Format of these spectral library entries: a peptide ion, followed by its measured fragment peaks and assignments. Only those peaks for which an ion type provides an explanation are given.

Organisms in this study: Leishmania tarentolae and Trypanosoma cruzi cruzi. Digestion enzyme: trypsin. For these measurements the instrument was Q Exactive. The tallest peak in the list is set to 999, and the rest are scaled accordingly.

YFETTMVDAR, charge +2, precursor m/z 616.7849
120.0806 (357) (imm(F))
136.0755 (999) (imm(Y))
158.0936 (38) (y1-NH3)
175.1186 (72) (y1)
246.1554 (508) (y2)
249.1235 (45) (int. FE-CO)
277.1182 (51) (int. FE)
283.1433 (915) (a2)
311.1373 (230) (b2)
361.1838 (79) (y3)
447.1903 (31) (int. TMVD)
460.2495 (64) (y4)
591.2907 (124) (y5)
692.3376 (221) (y6)
793.3906 (320) (y7)
904.4164 (123) (y8-H2O)
922.4283 (659) (y8)
1069.4918 (137) (y9)
Assignment confidence: 99%

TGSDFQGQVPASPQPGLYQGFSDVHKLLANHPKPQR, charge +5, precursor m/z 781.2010
268.1659 (65) (int. VPA)
313.1501 (30) (int. SPQ)
400.2284 (38) (y3)
480.2846 (34) (y12 3+)
481.2383 (64) (int. PASPQ)
513.3067 (26) (y13 3+)
559.2875 (28) (int. PGLYQ)
587.3421 (32) (y10 2+)
625.3793 (110) (y5)
636.2576 (25) (b6)
648.6887 (49) (y17 3+)
651.3922 (40) (y11 2+)
691.3735 (33) (y18 3+)
719.9241 (26) (y12 2+)
745.7321 (83) (y19 3+)
769.4608 (35) (y13 2+)
802.4301 (43) (y21 3+)
803.3353 (40) (b8-H2O)
804.3225 (32) (b8-NH3)
821.3455 (78) (b8)
834.7828 (572) (y22 3+)
835.1171 (999) (y22 3+ isotope)
870.4863 (49) (y15 2+)
902.3915 (61) (b9-H2O)
909.8233 (45) (y24 3+)
920.4109 (181) (b9)
944.0237 (40) (y16 2+)
947.5103 (27) (y8)
972.5321 (164) (y17 2+)
1028.0450 (45) (y18-NH3 2+)
1036.5582 (84) (y18 2+)
1088.4946 (41) (b11)
1118.1010 (62) (y19 2+)
1157.5243 (22) (b12-H2O)
1173.6790 (24) (y10)
1175.5331 (75) (b12)
1203.1451 (25) (y21 2+)
1203.6437 (50) (y21 2+ isotope)
1251.6827 (131) (y22 2+)
Assignment confidence: 99%

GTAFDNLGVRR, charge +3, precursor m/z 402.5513
86.0972 (97) (imm(L/I))
87.0559 (46) (imm(N))
88.0401 (34) (imm(D))
112.0873 (152) (imm(R-NH3))
120.0810 (838) (imm(F))
131.0817 (999) (a2)
141.0660 (597) (b2-H2O)
145.0974 (223) (int. TA-CO)
155.0818 (30) (int. TA-H2O)
159.0766 (604) (b2)
173.0919 (73) (int. TA)
175.1191 (472) (y1)
191.1181 (457) (int. AF-CO)
212.1032 (321) (b3-H2O)
219.1131 (140) (int. AF)
230.0770 (101) (int. DN)
230.1127 (27) (b3)
235.1081 (51) (int. FD-CO)
244.1596 (40) (y4 2+)
263.1034 (94) (int. FD)
314.1932 (51) (y2-NH3)
334.1402 (57) (int. AFD)
349.2100 (29) (y6-NH3 2+)
357.7221 (510) (y6 2+)
377.1456 (68) (int. FDN)
396.5484 (26) (precursor-H2O 3+)
413.2607 (43) (y3-NH3)
415.2362 (305) (y7 2+)
470.2836 (289) (y4-NH3)
480.2603 (37) (y8-NH3 2+)
487.3105 (124) (y4)
488.7704 (505) (y8 2+)
524.2889 (656) (y9 2+)
583.3684 (75) (y5-NH3)
600.3935 (31) (y5)
697.4119 (75) (y6-NH3)
812.4378 (134) (y7-NH3)
829.4634 (41) (y7)
Assignment confidence: 99%

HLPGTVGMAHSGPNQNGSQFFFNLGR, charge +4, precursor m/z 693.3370
198.0864 (17) (int. SQ-H2O)
216.0980 (47) (int. SQ)
223.1554 (636) (a2)
232.1406 (86) (y2)
238.1180 (18) (int. PGT-H2O)
251.1503 (999) (b2)
256.1285 (23) (int. PGT)
267.1488 (71) (int. FF-CO)
295.1430 (30) (int. FF)
345.2231 (49) (y3)
442.2429 (20) (y4-NH3)
459.2673 (174) (y4)
488.2621 (32) (b5-H2O)
506.2719 (72) (b5)
552.5974 (28) (b17 3+)
605.3392 (27) (b6)
606.3380 (358) (y5)
662.3606 (34) (b7)
678.8285 (23) (b14 2+)
734.3438 (23) (b15-NH3 2+)
736.3854 (25) (y6-NH3)
742.8594 (18) (b15 2+)
753.4062 (421) (y6)
793.4053 (18) (b8)
828.3859 (20) (b17 2+)
864.4398 (19) (b9)
900.4737 (346) (y7)
935.9396 (20) (b19 2+)
1011.5010 (47) (y8-NH3)
1028.5360 (133) (y8)
1115.5658 (45) (y9)
1172.5797 (65) (y10)
1251.5846 (24) (y24-H2O 2+)
1286.6202 (20) (y11)
Assignment confidence: 99%

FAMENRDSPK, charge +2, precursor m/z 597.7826
84.0815 (132) (imm(K-NH3))
88.0403 (17) (imm(D))
101.1079 (32) (imm(K))
104.0534 (198) (imm(M))
120.0813 (999) (imm(F))
129.1028 (99) (y1-H2O)
130.0870 (39) (y1-NH3)
147.1131 (105) (y1)
157.0975 (13) (int. SP-CO)
175.0902 (25) (int. AM-CO)
185.0925 (16) (int. SP)
191.1184 (492) (a2)
203.0854 (15) (int. AM)
219.1133 (430) (b2)
226.1560 (86) (y2-H2O)
233.0969 (12) (int. ME-CO)
244.1662 (307) (y2)
261.0903 (20) (int. ME)
313.1867 (15) (y3-H2O)
331.1982 (188) (y3)
350.1539 (37) (b3)
488.7304 (53) (y8 2+)
524.2479 (72) (y9 2+)
588.7797 (31) (precursor-H2O 2+)
602.3286 (14) (y5)
698.3633 (12) (y6-H2O)
699.3442 (26) (y6-NH3)
716.3737 (116) (y6)
827.4005 (26) (y7-H2O)
828.3911 (37) (y7-NH3)
845.4132 (168) (y7)
864.3683 (157) (b7)
923.4025 (85) (a8)
933.3953 (25) (b8-H2O)
951.4023 (163) (b8)
958.4441 (35) (y8-H2O)
959.4331 (47) (y8-NH3)
976.4545 (328) (y8)
1029.4768 (15) (y9-H2O)
1047.4917 (121) (y9)
Assignment confidence: 99%

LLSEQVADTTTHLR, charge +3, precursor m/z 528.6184
110.0709 (52) (imm(H))
143.1176 (20) (int. VA-CO)
171.1123 (21) (int. VA)
173.1275 (22) (int. LS-CO)
175.1193 (148) (y1)
183.1129 (75) (int. LS-H2O)
187.0710 (24) (int. AD)
189.0870 (204) (int. SE-CO)
199.0712 (43) (int. SE-H2O)
199.1805 (999) (a2)
200.1395 (109) (int. QV-CO)
201.1236 (57) (int. LS)
217.0817 (288) (int. SE)
227.1755 (260) (b2)
228.1335 (62) (int. QV)
240.0980 (66) (int. EQ-H2O)
258.1088 (79) (int. EQ)
288.2028 (89) (y2)
296.1962 (20) (b3-H2O)
314.2054 (21) (b3)
327.1295 (51) (int. SEQ-H2O)
345.1405 (376) (int. SEQ)
425.2626 (106) (y3)
444.2086 (84) (int. SEQV)
458.2248 (39) (int. LSEQ)
526.3116 (118) (y4)
571.3077 (23) (b5)
627.3580 (107) (y5)
728.4052 (231) (y6)
826.4133 (24) (y7-NH3)
843.4321 (262) (y7)
896.4574 (39) (y8-H2O)
897.4395 (33) (y8-NH3)
914.4693 (528) (y8)
1013.5367 (254) (y9)
1124.5718 (37) (y10-NH3)
1141.5934 (50) (y10)
Assignment confidence: 99%